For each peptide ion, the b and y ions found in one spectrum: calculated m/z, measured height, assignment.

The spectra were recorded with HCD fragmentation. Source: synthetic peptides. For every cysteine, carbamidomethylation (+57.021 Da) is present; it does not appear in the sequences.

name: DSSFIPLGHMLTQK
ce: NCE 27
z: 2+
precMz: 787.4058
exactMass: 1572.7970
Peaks
- 147.113 (20) = y1
- 203.066 (10) = b2
- 290.098 (60) = b3
- 376.219 (30) = y3
- 437.167 (250) = b4
- 489.303 (20) = y4
- 512.784 (190) = y9^2
- 550.251 (120) = b5
- 569.326 (50) = y10^2
- 620.344 (20) = y5
- 642.860 (20) = y11^2
- 686.376 (30) = y12^2
- 729.892 (20) = y13^2
- 757.403 (20) = y6
- 814.424 (70) = y7
- 927.508 (30) = y8
- 1024.561 (999) = y9
- 1137.645 (60) = y10
- 1198.593 (10) = b11
- 1284.713 (10) = y11
- 1299.640 (10) = b12

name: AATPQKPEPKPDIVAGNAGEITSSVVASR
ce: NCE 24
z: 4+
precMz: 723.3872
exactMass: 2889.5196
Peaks
- 262.151 (74) = y2
- 333.188 (148) = y3
- 403.722 (37) = y8^2
- 432.257 (333) = y4
- 460.264 (74) = y9^2
- 531.325 (111) = y5
- 572.309 (74) = b17^3
- 595.988 (185) = b18^3
- 614.995 (74) = b19^3
- 618.357 (296) = y6
- 630.833 (74) = b12^2
- 658.009 (111) = b20^3
- 687.375 (37) = b13^2
- 695.704 (74) = b21^3
- 705.389 (444) = y7
- 729.387 (333) = b22^3
- 736.909 (37) = b14^2
- 772.428 (74) = b15^2
- 800.938 (111) = b16^2
- 806.437 (666) = y8
- 857.960 (185) = b17^2
- 893.478 (185) = b18^2
- 919.521 (148) = y9
- 921.989 (185) = b19^2
- 986.510 (999) = b20^2
- 1043.052 (111) = b21^2
- 1048.563 (37) = y10

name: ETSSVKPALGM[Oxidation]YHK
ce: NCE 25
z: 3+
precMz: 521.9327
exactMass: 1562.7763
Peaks
- 147.113 (60) = y1
- 231.098 (140) = b2
- 284.172 (20) = y2
- 326.150 (110) = y5^2
- 382.692 (80) = y6^2
- 447.235 (40) = y3
- 466.737 (140) = y8^2
- 530.784 (320) = y9^2
- 580.318 (140) = y10^2
- 594.270 (50) = y4
- 623.834 (230) = y11^2
- 651.292 (440) = y5
- 667.350 (999) = y12^2
- 709.343 (40) = b13^2
- 717.874 (110) = y13^2
- 764.376 (100) = y6
- 800.415 (10) = b8
- 835.413 (30) = y7
- 932.466 (170) = y8

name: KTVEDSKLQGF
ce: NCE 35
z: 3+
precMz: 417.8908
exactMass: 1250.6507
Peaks
- 166.086 (999) = y1
- 223.108 (243) = y2
- 230.150 (43) = b2
- 329.218 (143) = b3
- 351.166 (43) = y3
- 451.253 (57) = b8^2
- 458.261 (100) = b4
- 464.250 (29) = y4
- 573.288 (114) = b5
- 592.345 (29) = y5
- 660.320 (71) = b6
- 788.415 (43) = b7

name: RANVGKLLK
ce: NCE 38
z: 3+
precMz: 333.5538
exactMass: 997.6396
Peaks
- 147.113 (450) = y1
- 228.146 (370) = b2
- 260.197 (260) = y2
- 342.188 (999) = b3
- 370.232 (70) = b7^2
- 373.281 (60) = y3
- 441.257 (90) = b4
- 498.278 (300) = b5
- 501.376 (30) = y4
- 558.397 (40) = y5
- 626.373 (170) = b6

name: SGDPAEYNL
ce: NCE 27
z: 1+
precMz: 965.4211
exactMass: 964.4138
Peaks
- 246.145 (50) = y2
- 260.088 (30) = b3
- 357.140 (40) = b4
- 409.208 (60) = y3
- 428.178 (170) = b5
- 538.251 (50) = y4
- 557.220 (919) = b6
- 706.341 (589) = y6
- 720.284 (999) = b7
- 821.368 (40) = y7
- 834.326 (320) = b8

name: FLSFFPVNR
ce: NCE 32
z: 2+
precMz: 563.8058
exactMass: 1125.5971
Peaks
- 175.119 (40) = y1
- 243.145 (30) = y4^2
- 261.160 (240) = b2
- 289.162 (20) = y2
- 316.679 (40) = y5^2
- 348.192 (80) = b3
- 388.230 (20) = y3
- 485.283 (519) = y4
- 495.260 (20) = b4
- 632.352 (330) = y5
- 779.420 (210) = y6
- 866.452 (999) = y7
- 979.536 (50) = y8

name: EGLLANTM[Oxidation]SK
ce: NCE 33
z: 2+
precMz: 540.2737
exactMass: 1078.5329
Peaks
- 147.113 (20) = y1
- 187.071 (350) = b2
- 234.145 (70) = y2
- 300.155 (280) = b3
- 381.180 (90) = y3
- 390.700 (40) = y7^2
- 413.239 (20) = b4
- 482.228 (170) = y4
- 596.271 (500) = y5
- 667.308 (999) = y6
- 699.367 (10) = b7
- 780.392 (420) = y7
- 893.476 (30) = y8
- 950.498 (20) = y9

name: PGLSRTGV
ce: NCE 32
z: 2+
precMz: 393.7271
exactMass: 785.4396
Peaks
- 118.086 (10) = y1
- 155.081 (140) = b2
- 268.166 (10) = b3
- 276.155 (20) = y3
- 432.257 (20) = y4
- 519.289 (160) = y5
- 632.373 (200) = y6
- 689.394 (999) = y7

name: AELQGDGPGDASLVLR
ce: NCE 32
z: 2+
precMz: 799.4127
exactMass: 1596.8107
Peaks
- 175.119 (150) = y1
- 201.087 (549) = b2
- 288.203 (160) = y2
- 314.171 (190) = b3
- 387.271 (110) = y3
- 442.230 (40) = b4
- 464.267 (90) = y9^2
- 492.777 (40) = y10^2
- 499.251 (20) = b5
- 500.355 (70) = y4
- 578.801 (10) = y12^2
- 587.388 (150) = y5
- 614.278 (20) = b6
- 642.831 (50) = y13^2
- 658.425 (460) = y6
- 699.373 (30) = y14^2
- 773.452 (120) = y7
- 830.473 (100) = y8
- 927.526 (480) = y9
- 984.547 (959) = y10
- 1099.574 (230) = y11
- 1156.596 (999) = y12
- 1284.654 (150) = y13
- 1397.738 (40) = y14

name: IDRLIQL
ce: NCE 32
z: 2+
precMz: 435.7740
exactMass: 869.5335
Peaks
- 132.102 (360) = y1
- 229.118 (30) = b2
- 249.655 (40) = b4^2
- 260.160 (80) = y2
- 306.197 (30) = b5^2
- 370.227 (20) = b6^2
- 385.219 (460) = b3
- 498.303 (739) = b4
- 611.388 (999) = b5
- 642.430 (100) = y5
- 739.446 (390) = b6
- 757.457 (300) = y6

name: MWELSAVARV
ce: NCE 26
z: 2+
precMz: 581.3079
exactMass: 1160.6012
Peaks
- 118.086 (70) = y1
- 274.187 (30) = y2
- 318.127 (539) = b2
- 345.224 (70) = y3
- 444.293 (110) = y4
- 447.170 (410) = b3
- 515.330 (180) = y5
- 515.788 (80) = y9^2
- 560.254 (60) = b4
- 602.362 (559) = y6
- 715.446 (490) = y7
- 844.489 (999) = y8
- 1030.568 (170) = y9

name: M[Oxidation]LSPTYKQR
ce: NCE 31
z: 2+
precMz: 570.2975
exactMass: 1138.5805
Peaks
- 175.119 (60) = y1
- 261.127 (549) = b2
- 303.178 (50) = y2
- 348.159 (210) = b3
- 348.195 (20) = y5^2
- 396.722 (200) = y6^2
- 440.238 (280) = y7^2
- 496.780 (20) = y8^2
- 594.336 (70) = y4
- 695.383 (70) = y5
- 792.436 (999) = y6
- 879.468 (689) = y7
- 992.552 (80) = y8